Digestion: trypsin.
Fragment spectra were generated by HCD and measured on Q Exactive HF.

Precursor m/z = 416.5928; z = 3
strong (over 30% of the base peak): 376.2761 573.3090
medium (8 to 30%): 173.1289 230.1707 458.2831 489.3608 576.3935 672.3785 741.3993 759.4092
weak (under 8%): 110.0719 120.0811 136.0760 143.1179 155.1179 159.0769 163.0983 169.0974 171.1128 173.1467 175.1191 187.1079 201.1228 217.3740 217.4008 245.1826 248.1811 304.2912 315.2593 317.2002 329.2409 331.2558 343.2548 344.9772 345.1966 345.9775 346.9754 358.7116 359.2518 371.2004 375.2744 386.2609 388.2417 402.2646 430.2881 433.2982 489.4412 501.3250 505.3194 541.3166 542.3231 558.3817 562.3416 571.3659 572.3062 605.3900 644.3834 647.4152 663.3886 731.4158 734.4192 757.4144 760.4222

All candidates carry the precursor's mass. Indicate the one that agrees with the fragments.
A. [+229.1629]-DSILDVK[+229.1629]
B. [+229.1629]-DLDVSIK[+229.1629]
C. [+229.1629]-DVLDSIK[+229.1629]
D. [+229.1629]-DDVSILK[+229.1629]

(B)
The b and y ions that match come to 2 for A, 9 for B, 7 for C and 5 for D.

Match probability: 0.95
Ions assigned: 376.2761 is y1, 573.3090 is b3, 489.3608 is y2, 576.3935 is y3, 173.1289 is internal SI-CO, 230.1707 is tag ion, 672.3785 is b4, 741.3993 is b5-H2O, 759.4092 is b5, 458.2831 is b2, 345.1966 is b1, 201.1228 is internal SI, 644.3834 is a4, 430.2881 is a2, 558.3817 is y3-H2O, 359.2518 is y1-NH3, 187.1079 is internal VS, 169.0974 is internal VS-H2O, 731.4158 is a5, 245.1826 is y2²⁺, 317.2002 is a1